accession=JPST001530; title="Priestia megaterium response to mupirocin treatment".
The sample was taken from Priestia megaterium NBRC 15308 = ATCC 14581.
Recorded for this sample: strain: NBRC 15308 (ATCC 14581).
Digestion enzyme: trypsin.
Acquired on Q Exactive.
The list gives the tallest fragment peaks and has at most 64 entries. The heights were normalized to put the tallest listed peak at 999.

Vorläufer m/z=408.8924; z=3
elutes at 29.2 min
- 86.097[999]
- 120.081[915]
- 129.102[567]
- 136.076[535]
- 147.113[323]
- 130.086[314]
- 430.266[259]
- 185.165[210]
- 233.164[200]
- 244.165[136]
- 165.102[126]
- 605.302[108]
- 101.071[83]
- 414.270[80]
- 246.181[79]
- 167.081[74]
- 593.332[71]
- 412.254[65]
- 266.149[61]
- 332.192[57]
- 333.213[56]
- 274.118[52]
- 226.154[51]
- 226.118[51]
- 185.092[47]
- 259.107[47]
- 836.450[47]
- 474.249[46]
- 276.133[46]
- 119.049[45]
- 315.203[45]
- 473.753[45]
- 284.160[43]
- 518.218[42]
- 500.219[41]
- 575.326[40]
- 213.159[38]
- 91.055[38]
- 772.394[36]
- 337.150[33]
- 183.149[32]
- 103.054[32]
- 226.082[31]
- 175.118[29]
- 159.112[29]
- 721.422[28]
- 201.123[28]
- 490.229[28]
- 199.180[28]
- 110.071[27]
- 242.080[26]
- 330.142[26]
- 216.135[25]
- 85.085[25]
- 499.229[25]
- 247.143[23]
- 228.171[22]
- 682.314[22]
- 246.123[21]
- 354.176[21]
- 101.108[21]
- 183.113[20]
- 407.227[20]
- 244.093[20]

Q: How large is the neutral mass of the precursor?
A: The m/z less the proton mass (1.00728), all multiplied by 3, is 1223.655 Da.

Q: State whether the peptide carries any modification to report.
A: No, nothing to report.

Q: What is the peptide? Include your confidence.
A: LFQDKYPSVK
Estimated probability: 99%
Not ruled out: none

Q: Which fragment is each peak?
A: y1 at 147.113 | y2 at 246.181 | y3 at 333.213 | y4 at 430.266 | y5 at 593.332 | y6 at 721.422 | y7 at 836.450 | y1-H2O at 129.102 | y1-NH3 at 130.086 | y2-H2O at 228.171 | y3-H2O at 315.203 | y4-H2O at 412.254 | y8-H2O^2 at 473.753 | y8-NH3^2 at 474.249 | a2 at 233.164 | internal PS-H2O at 167.081 | internal PS at 185.092 | internal QD at 244.093 | internal PSV-H2O at 266.149 | internal FQ at 276.133 | internal PSV at 284.160 | immonium L/I at 86.097 | immonium Q at 101.071 | immonium K at 101.108 | immonium F at 120.081 | immonium Y at 136.076